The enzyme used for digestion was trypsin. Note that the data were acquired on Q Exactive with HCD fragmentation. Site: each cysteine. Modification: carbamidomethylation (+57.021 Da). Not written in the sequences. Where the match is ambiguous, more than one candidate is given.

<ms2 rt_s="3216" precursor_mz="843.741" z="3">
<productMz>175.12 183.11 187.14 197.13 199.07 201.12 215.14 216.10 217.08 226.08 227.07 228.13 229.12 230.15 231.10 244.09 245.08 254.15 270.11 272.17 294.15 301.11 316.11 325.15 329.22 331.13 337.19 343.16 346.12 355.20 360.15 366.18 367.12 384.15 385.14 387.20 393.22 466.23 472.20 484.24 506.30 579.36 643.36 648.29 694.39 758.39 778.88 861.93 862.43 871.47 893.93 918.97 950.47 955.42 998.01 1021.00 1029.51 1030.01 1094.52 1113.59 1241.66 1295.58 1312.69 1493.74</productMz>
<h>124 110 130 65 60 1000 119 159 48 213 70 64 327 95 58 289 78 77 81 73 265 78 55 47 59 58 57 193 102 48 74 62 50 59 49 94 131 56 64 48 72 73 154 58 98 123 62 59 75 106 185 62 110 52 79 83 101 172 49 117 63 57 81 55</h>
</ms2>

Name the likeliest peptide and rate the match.
- DLNEGTLTEDEAQELIDHLVM(ox)K 99%

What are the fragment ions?
294.15,y2
393.22,y3
506.30,y4
643.36,y5
758.39,y6
871.47,y7
1113.59,y9
1241.66,y10
1312.69,y11
778.88,y13++
893.93,y15++
950.47,y16++
1029.51,y18++
229.12,b2
343.16,b3
472.20,b4
230.15,y2-CH4SO
329.22,y3-CH4SO
579.36,y5-CH4SO
694.39,y6-CH4SO
861.93,y15-CH4SO++
325.15,b3-H2O
201.12,a2
187.14,internal TL-CO
197.13,internal TL-H2O
215.14,internal TL
216.10,internal NE-CO
217.08,internal ED-CO
226.08,internal NE-H2O
227.07,internal ED-H2O
228.13,internal LN
231.10,internal TE
244.09,internal NE
245.08,internal ED
301.11,internal NEG
316.11,internal DEA
346.12,internal TED
366.18,internal IDH
862.43,y15-CH4SO++ M+1
1030.01,y18++ M+1

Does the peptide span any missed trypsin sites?
Zero.

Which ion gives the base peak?
m/z 201.12 is a2: the first 2 residues (DL), charge 1+, minus CO.